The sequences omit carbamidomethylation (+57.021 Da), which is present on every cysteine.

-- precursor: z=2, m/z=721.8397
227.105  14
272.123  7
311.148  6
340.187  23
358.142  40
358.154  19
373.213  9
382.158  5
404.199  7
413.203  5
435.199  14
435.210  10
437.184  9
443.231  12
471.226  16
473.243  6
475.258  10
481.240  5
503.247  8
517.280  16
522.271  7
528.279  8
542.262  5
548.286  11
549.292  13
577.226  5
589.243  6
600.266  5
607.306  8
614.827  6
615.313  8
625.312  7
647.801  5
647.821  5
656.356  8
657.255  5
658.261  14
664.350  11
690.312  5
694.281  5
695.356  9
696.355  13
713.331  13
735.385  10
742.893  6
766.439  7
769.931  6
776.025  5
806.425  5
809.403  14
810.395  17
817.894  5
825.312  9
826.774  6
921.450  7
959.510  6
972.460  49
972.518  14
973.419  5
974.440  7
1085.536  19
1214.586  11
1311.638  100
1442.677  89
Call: MPELYNFLMER
Estimated probability: 99%
Molecular formula: C65H99N15O18S2; Explained intensity: 52%; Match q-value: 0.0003
Fragment ions: 340.187 -> internal-PEL, 358.142 -> b3, 435.199 -> y3, 443.231 -> a4, 471.226 -> b4, 503.247 -> internal-PELY, 548.286 -> y4, 695.356 -> y5, 713.331 -> precursor-17^2, 809.403 -> y6, 972.460 -> y7, 1085.536 -> y8, 1214.586 -> y9, 1311.638 -> y10, 1442.677 -> precursor

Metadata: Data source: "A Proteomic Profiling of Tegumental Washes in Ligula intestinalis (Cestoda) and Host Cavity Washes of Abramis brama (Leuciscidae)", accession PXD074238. Recorded for this sample: extract: PBS wash with protease inhibitors. Proteins were subjected to digestion with trypsin. MS instrument: timsTOF Pro.